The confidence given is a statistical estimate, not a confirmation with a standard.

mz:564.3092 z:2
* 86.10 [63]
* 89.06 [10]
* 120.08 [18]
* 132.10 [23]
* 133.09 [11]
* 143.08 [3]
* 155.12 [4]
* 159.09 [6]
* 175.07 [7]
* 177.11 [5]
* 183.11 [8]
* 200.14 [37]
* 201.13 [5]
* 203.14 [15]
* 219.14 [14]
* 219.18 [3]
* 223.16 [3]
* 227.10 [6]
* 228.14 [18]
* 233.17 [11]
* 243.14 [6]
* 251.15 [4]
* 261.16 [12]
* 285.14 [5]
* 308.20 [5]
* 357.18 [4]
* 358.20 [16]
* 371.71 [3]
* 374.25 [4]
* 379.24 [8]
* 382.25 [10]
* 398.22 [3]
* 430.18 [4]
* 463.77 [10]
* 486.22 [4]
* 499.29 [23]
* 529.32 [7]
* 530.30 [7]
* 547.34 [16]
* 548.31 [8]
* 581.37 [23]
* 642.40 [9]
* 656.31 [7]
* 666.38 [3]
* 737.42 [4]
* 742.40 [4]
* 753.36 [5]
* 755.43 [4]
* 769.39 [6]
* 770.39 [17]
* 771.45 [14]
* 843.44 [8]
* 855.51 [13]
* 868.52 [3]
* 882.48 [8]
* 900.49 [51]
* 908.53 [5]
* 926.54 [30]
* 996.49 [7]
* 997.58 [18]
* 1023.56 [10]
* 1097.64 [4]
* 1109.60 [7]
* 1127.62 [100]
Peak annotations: imm(L/I) at 86.10, imm(F) at 120.08, y_1 at 132.10, a_2 at 200.14, b_2 at 228.14, b_3 at 357.18, y_3 at 382.25, internal LFH at 398.22, b_4 at 486.22, y_4 at 529.32, y_5 at 642.40, y_6 at 771.45, y_7-H2O at 882.48, y_7 at 900.49, precursor at 1127.62
Peptide: NLEELFHLL, 99%
Mods: none | Elemental formula: C53H82N12O15 | Calculated mass: 1126.6023 Da | Error: +1.4 ppm | Share of listed intensity explained: 47% | Bond coverage: 6 of 8 | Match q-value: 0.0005
Further peaks fit a co-eluting peptide: FLLSSPPLAAL/2 at m/z 564.84, with y_2 at 203.14, b_2 at 261.16, b_3 at 374.25, b_5 at 548.31, y_6 at 581.37, y_8 at 755.43, b_8 at 855.51, y_9 at 868.52, b_9 at 926.54, b_10 at 997.58

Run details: The sample analysed here came from Homo sapiens. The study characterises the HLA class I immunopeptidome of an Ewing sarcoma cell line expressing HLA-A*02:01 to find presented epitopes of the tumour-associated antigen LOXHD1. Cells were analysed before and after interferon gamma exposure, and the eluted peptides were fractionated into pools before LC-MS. Sample conditions: run type: fraction series; strain: SK-N-MC expressing HLA-A*02:01; material: cells; health: Ewing sarcoma; treatment: untreated; extract: HLA class I peptides (bb7.2 immunoprecipitation); fraction: 3. The peptides were measured without protease digestion. Spectrometer: Orbitrap Fusion.